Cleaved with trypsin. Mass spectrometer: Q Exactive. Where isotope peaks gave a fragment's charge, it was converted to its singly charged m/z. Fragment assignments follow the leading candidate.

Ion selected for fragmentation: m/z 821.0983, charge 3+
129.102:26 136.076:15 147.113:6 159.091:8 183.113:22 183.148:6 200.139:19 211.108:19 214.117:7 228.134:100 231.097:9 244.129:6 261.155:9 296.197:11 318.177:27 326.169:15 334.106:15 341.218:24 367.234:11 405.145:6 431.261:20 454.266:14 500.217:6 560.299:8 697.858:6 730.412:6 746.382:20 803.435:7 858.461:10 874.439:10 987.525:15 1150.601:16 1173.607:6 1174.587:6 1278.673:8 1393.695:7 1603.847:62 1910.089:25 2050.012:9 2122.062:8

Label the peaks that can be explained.
y1 at 147.113, y2 at 261.155, y3 at 318.177, y4 at 431.261, y5 at 560.299, y6 at 746.382, y7 at 874.439, y8 at 987.525, y9 at 1150.601, y10 at 1278.673, y11 at 1393.695, y13 at 1603.847, y17 at 2050.012, y20(2+) at 1174.587, b2 at 228.134, b3 at 341.218, b15(2+) at 858.461, y1-H2O at 129.102, y2-NH3 at 244.129, b2-NH3 at 211.108, a2 at 200.139, internal TE at 231.097, internal PLD at 326.169, internal TEC at 334.106, internal ATEC at 405.145, internal PLDK at 454.266, internal PLDKYL at 730.412, imm(Y) at 136.076, imm(W) at 159.091

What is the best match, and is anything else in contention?
LNLATECLPLDKYLQWEIGNK
Assignment confidence: 99%

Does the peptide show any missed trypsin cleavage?
Count: 1. Location: after K12.